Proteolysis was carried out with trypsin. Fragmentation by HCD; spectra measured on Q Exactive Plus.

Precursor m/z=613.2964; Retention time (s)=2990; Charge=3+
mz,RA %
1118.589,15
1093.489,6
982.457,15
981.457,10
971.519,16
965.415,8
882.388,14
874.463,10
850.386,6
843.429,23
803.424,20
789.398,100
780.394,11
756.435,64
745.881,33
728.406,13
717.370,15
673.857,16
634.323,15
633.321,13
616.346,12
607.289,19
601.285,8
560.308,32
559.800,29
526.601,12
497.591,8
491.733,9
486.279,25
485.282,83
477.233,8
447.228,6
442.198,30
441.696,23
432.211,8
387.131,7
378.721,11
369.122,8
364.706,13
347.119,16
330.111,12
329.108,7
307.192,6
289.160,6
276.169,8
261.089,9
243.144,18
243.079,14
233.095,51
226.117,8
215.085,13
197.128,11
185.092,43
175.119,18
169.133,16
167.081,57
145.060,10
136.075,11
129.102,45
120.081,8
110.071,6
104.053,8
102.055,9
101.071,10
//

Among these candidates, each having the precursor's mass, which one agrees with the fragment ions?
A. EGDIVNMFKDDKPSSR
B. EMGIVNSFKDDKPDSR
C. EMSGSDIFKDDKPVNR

Selected: C, EMSGSDIFKDDKPVNR. b and y ions with a match: 1 for A, 3 for B and 17 for C.

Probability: 0.99
Marked peaks: y(1) at 175.119, y(2) at 289.160, y(4) at 485.282, y(4)++ at 243.144, y(5)++ at 307.192, y(6) at 728.406, y(6)++ at 364.706, y(7) at 843.429, y(8) at 971.519, y(9) at 1118.589, y(9)++ at 559.800, y(10)++ at 616.346, y(11)++ at 673.857, y(12)++ at 717.370, y(13)++ at 745.881, y(13)+++ at 497.591, y(14)++ at 789.398, y(14)+++ at 526.601, b(2) at 261.089, y(14)-H2O++ at 780.394, b(2)-H2O at 243.079, b(3)-H2O at 330.111, b(4)-H2O at 387.131, a(1) at 102.055, a(2) at 233.095, precursor-H2O+++ at 607.289, int SG at 145.060, int PV-CO at 169.133, int PV at 197.128, int FK at 276.169, int SGSD at 347.119, Imm-M at 104.053, Imm-F at 120.081
Another precursor seems to contribute: VM[Oxidation]QGHAGANVVPVIASNR, charge 3, m/z 612.66; its peaks: y(4) at 447.228, y(7) at 756.435, b(9) at 882.388, b(10) at 981.457